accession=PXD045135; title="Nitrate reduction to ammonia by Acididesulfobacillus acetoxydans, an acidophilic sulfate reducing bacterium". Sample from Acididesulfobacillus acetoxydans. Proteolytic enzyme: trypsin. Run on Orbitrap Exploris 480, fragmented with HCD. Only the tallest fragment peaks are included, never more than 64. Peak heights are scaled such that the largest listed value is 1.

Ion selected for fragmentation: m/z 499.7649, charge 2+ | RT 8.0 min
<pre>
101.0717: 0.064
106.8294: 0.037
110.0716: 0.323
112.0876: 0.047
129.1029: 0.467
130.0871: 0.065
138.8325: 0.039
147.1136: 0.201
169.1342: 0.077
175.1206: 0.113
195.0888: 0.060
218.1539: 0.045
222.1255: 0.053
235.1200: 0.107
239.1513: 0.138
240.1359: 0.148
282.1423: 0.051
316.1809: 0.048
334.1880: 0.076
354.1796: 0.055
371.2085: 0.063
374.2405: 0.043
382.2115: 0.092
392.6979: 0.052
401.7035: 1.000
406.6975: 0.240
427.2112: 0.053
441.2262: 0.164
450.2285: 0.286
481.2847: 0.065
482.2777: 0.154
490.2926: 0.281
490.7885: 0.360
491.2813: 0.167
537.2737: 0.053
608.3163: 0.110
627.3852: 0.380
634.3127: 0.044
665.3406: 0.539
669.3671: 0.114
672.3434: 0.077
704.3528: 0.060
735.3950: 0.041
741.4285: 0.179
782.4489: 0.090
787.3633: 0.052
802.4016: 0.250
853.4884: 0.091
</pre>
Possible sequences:
- VPHGAGFGTR 0.99
Elemental formula: C44H67N15O12
Precursor error: +5.9 ppm
Explained intensity: 45%
Bond coverage: 6 of 9
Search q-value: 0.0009
Observed mass: 997.515 Da
Order not shown by the fragments: G6-T9
Peak labels: {"imm. H": 110.0716, "imm. R-NH3": 112.0876, "a2": 169.1342, "y1": 175.1206, "int(HG)": 195.0888, "int(PH)": 235.1200, "b3-H2O": 316.1809, "b3": 334.1880, "y8-H2O(2+)": 392.6979, "y8(2+)": 401.7035, "y9-H2O(2+)": 441.2262, "y9(2+)": 450.2285, "y5": 537.2737, "y6": 608.3163, "y7": 665.3406, "y8": 802.4016}